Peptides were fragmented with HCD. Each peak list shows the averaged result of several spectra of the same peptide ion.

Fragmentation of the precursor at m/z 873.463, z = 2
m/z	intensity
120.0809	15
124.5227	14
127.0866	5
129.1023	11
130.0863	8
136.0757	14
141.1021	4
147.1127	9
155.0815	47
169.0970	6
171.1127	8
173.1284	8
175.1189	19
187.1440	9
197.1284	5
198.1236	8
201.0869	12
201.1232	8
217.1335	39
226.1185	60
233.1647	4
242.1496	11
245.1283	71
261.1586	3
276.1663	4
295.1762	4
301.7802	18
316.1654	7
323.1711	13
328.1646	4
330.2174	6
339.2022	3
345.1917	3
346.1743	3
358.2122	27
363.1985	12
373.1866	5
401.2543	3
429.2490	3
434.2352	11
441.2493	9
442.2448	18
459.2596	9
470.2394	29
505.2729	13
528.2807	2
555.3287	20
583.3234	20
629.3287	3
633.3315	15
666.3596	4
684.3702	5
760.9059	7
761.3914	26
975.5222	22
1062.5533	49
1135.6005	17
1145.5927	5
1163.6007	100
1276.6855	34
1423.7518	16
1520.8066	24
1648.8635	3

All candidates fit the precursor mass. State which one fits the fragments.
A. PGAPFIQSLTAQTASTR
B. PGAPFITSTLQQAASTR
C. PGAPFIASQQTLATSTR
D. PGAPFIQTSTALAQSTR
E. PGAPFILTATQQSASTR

B, PGAPFITSTLQQAASTR. Looking at matched b and y ions, we get 15 for A, 21 for B, 14 for C, 14 for D and 15 for E.

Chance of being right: 0.99
Peak identities:
  175.1189 y1 +R
  276.1663 y2 +T
  363.1985 y3 +S
  434.2352 y4 +A
  505.2729 y5 +A
  633.3315 y6 +Q
  761.3914 y7 +Q
  975.5222 y9 +TL
  1062.5533 y10 +S
  1163.6007 y11 +T
  1276.6855 y12 +I
  1423.7518 y13 +F
  1520.8066 y14 +P
  760.9059 y14 2+
  1648.8635 y16 +GA
  155.0815 b2 +PG
  226.1185 b3 +A
  323.1711 b4 +P
  470.2394 b5 +F
  583.3234 b6 +I
  684.3702 b7 +T
  345.1917 y3-H2O
  346.1743 y3-NH3
  1145.5927 y11-H2O
  666.3596 b7-H2O
  127.0866 a2
  198.1236 a3
  295.1762 a4
  442.2448 a5
  555.3287 a6
  141.1021 int AP-CO
  169.0970 int AP
  217.1335 int PF-CO
  233.1647 int FI-CO
  242.1496 int LQ
  245.1283 int PF
  261.1586 int FI
  316.1654 int APF
  328.1646 int QQA
  358.2122 int PFI
  373.1866 int GAPF
  429.2490 int APFI
  441.2493 int LQQA
  459.2596 int PFIT
  120.0809 immonium F